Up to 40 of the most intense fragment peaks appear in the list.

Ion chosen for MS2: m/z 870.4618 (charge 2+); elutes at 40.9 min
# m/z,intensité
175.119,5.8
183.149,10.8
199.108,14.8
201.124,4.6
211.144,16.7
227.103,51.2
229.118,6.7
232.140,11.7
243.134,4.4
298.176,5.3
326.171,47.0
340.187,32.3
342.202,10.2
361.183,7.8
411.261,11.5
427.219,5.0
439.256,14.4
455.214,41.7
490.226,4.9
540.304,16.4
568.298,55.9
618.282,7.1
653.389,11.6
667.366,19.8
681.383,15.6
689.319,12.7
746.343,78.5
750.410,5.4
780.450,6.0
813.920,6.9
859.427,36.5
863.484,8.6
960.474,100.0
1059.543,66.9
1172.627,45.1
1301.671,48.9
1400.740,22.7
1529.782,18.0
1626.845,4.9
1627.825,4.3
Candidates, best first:
#1 IPEVELVTLGAQEEGR, 99%
Modifications: none; Theoretical neutral mass: 1738.9101 Da; Error: -0.6 ppm; Explained intensity: 98%; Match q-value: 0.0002; Order not fixed by the main ion series: none
Interpreted peaks: 175.119 [y1], 232.140 [y2], 361.183 [y3], 490.226 [y4], 618.282 [y5], 689.319 [y6], 746.343 [y7], 859.427 [y8], 960.474 [y9], 1059.543 [y10], 1172.627 [y11], 1301.671 [y12], 1400.740 [y13], 1529.782 [y14], 1626.845 [y15], 813.920 [y15²⁺], 211.144 [b2], 340.187 [b3], 439.256 [b4], 568.298 [b5], 681.383 [b6], 780.450 [b7], 863.484 [b8-H2O], 183.149 [a2], 411.261 [a4], 540.304 [a5], 653.389 [a6], 199.108 [internal-PE-CO], 201.124 [internal-VT], 227.103 [internal-PE], 229.118 [internal-EV], 243.134 [internal-EL], 326.171 [internal-PEV], 342.202 [internal-VEL], 455.214 [internal-PEVE], 667.366 [internal-PEVELV]

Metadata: Sampled organism(s): Homo sapiens. Sample conditions: material: lens fiber cells; extract: urea-insoluble fraction. The protease used was trypsin. Acquired on Q Exactive with HCD.